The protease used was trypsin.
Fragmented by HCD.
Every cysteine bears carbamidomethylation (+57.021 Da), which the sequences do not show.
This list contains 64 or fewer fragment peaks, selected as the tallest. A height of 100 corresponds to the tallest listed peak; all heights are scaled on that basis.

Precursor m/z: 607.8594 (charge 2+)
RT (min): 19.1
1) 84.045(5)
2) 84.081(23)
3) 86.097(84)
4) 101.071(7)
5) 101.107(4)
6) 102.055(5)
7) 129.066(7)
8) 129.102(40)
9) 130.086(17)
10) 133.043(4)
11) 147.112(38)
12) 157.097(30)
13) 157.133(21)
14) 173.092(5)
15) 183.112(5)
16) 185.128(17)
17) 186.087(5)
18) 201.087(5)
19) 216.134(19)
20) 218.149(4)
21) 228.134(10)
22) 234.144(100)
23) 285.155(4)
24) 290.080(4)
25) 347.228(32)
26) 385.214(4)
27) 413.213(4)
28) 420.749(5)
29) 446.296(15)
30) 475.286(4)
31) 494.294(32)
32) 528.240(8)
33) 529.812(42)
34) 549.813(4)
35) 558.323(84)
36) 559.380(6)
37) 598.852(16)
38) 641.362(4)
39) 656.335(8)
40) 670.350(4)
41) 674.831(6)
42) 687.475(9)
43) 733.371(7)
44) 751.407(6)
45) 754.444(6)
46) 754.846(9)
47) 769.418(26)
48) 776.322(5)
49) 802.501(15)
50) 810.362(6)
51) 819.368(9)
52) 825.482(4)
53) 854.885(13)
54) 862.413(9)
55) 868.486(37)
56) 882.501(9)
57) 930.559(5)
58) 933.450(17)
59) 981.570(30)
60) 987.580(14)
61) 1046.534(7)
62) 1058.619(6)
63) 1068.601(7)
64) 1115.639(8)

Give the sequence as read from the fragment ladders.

In neutral form, the 2+ precursor at m/z 607.8594 has a mass of 1213.704 Da.

y series, reading in from the C-terminus, initial value water plus a proton (19.018):
y1 147.112: +128.094 = K
y2 234.144: +87.032 = S
y3 347.228: +113.084 = L/I
y4 446.296: +99.068 = V
y5 559.380: +113.084 = L/I
y6 687.475: +128.095 = K
y7 802.501: +115.026 = D
y8 930.559: +128.058 = Q
y9 987.580: +57.021 = G
y10 1058.619: +71.039 = A
y11 1115.639: +57.020 = G
Beyond the last y ion, up to the whole peptide (MH+): 99.07 = V

The b ladder begins at 1.007 (a proton) and is read from the N-terminus:
b 157.097: +156.090 = a mass that would fit R, or G + V
b 228.134: +71.037 = A
b 285.155: +57.021 = G
b 413.213: +128.058 = Q
b 528.240: +115.027 = D
b 656.335: +128.095 = K
b 769.418: +113.083 = L/I
b 868.486: +99.068 = V
b 981.570: +113.084 = L/I
b 1068.601: +87.031 = S
Delta mass, final b ion to full peptide (MH+ minus water): 128.10 = K

The matching peptide is VGAGQDKIVISK; 1213.703 Da is its calculated mass. The mass differences alone cannot distinguish L from I.

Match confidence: firm
Peak labels: 234.14 [y2] | 558.32 [y11²⁺] | 86.10 [imm. L/I] | 529.81 [y10²⁺] | 129.10 [a2] | 147.11 [y1] | 868.49 [b9] | 494.29 [y9²⁺] | 347.23 [y3] | 981.57 [b10] | 157.10 [b2] | 769.42 [b8] | 84.08 [imm. K-NH3] | 216.13 [y2-H2O] | 130.09 [y1-NH3] | 598.85 [precursor-H2O²⁺] | 802.50 [y7] | 446.30 [y4] | 987.58 [y9] | 228.13 [b3] | 687.48 [y6] | 656.34 [b7] | 1115.64 [y11] | 528.24 [b6] | 101.07 [imm. Q] | 129.07 [internal GA] | 1068.60 [b11] | 751.41 [b8-H2O] | 559.38 [y5] | 1058.62 [y10] | 930.56 [y8] | 84.05 [imm. Q-NH3] | 186.09 [internal GQ] | 285.16 [b4] | 385.21 [b8²⁺] | 101.11 [imm. K] | 549.81 [y11-NH3²⁺] | 413.21 [b5]